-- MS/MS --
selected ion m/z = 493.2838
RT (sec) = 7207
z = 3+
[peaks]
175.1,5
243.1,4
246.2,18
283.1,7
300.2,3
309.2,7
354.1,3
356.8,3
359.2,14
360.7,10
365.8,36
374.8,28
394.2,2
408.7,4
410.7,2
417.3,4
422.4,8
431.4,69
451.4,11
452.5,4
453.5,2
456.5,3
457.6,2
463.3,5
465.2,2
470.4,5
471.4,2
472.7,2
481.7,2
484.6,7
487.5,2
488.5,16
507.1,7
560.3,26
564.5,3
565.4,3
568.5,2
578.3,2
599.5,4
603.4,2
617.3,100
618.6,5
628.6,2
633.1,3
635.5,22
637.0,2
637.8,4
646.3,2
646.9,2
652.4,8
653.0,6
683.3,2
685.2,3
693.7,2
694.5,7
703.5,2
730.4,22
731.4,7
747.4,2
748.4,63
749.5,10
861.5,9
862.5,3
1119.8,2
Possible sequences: {"(tmtpro)-WSGLLEELAR": "very strong"}
Calculated monoisotopic mass: 1476.8261 Da
Error: +2.3 ppm
Cleavages seen: 8 of 9
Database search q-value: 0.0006
From protein: ATP-dependent 6-phosphofructokinase, platelet type (Pfkp, Q9WUA3)
Species: Mus musculus
Measured neutral mass: 1476.830 Da
Peptide ends: one end was not made by the enzyme
Stretches of unproven order: W1-S2
Matched peaks: [(175.1, "y1"), (246.2, "y2"), (309.2, "y5^2"), (359.2, "y3"), (365.8, "y6^2"), (374.8, "b4^2"), (422.4, "y7^2 or b5-H2O^2"), (431.4, "b5^2"), (463.3, "a1"), (488.5, "y4"), (560.3, "b2-H2O or b7^2"), (578.3, "b2"), (617.3, "y5"), (635.5, "b3"), (652.4, "b9^2"), (730.4, "y6"), (731.4, "y6 isotope"), (748.4, "b4"), (749.5, "b4 isotope"), (861.5, "b5"), (862.5, "b5 isotope")]

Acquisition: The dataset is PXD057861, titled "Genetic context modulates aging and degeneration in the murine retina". Sample from Mus musculus. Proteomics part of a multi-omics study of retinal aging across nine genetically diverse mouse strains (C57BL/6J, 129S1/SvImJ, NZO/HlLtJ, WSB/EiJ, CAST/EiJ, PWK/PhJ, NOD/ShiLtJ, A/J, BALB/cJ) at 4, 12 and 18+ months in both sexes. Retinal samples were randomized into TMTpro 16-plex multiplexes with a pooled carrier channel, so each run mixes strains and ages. Sample conditions: material: retina; mixed conditions: nine mouse strains at 4, 12 and 18 months, both sexes, plus pooled carrier channel. The sample was digested using trypsin. Measured on Orbitrap Eclipse (CID). Fragment tolerance: 0.5 m/z.